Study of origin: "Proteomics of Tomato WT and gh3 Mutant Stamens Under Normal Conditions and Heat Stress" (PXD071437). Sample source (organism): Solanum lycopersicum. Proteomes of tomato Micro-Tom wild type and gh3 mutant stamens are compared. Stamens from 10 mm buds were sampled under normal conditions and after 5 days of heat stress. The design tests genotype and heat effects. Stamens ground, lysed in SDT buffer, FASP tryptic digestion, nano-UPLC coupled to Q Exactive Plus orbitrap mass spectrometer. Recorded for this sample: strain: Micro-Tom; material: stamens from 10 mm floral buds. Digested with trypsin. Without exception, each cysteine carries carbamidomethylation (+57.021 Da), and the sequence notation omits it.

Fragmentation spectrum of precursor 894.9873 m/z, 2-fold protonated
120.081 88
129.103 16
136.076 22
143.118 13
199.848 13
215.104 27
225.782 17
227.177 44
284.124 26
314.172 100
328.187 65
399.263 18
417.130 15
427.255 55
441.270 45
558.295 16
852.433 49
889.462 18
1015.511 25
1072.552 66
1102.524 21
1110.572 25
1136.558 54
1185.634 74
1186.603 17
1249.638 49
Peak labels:
F immonium: 120.081
y1-H2O: 129.103
Y immonium: 136.076
b2: 215.104
LL internal: 227.177
b3: 314.172
DVL internal: 328.187
a4: 399.263
b4: 427.255
DVLL internal: 441.270
y4: 558.295
y10-CH4SO: 1072.552
y10: 1136.558
y11-CH4SO: 1185.634
y11: 1249.638
Putative peptide: VDVLLLGGGM[Oxidation]IFTFYK (probable)
Formula: C86H133N17O22S; Intensity explained: 75%; Bond coverage: 6 of 15; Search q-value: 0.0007; Taxon: Solanum lycopersicum; Measured neutral mass: 1787.960 Da; Order not fixed by the main ion series: V1-D2, G7-F12, T13-K16